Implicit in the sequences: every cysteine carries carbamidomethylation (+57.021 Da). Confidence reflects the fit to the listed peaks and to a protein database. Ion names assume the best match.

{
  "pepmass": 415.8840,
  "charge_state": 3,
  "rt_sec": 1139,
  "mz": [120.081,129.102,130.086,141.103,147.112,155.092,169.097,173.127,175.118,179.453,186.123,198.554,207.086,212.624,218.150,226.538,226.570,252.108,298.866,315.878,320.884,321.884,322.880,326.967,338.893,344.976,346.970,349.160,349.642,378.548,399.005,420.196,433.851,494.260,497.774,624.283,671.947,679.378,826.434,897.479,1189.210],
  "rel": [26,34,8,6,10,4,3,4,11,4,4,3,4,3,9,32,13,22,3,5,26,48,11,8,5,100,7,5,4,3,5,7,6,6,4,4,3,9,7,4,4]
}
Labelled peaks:
147.112	y1
218.150	y2
494.260	y4
679.378	y6
826.434	y7
897.479	y8
497.774	y9 2+
252.108	b2
349.160	b3
420.196	b4
624.283	b6
129.102	y1-H2O
130.086	y1-NH3
120.081	imm F
Top candidate: HNPAFGKFEAK
How sure: secure
Modified residues: none; Calculated mass: 1244.6302 Da; Precursor mass error: -0.0 ppm; Bonds covered: 8 of 10; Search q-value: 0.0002; From protein: acetyl-CoA C-acetyltransferase (FOMPIDRAFT_1025840, S8DPX5); Position in protein: 156-166; Measured neutral mass: 1244.630 Da; Order taken from the database: H1-N2, F8-E9

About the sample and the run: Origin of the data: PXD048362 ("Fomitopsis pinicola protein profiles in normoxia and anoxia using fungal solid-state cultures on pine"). Organism: Fomitopsis pinicola. Proteolysis: trypsin. MS instrument: Orbitrap Exploris 480.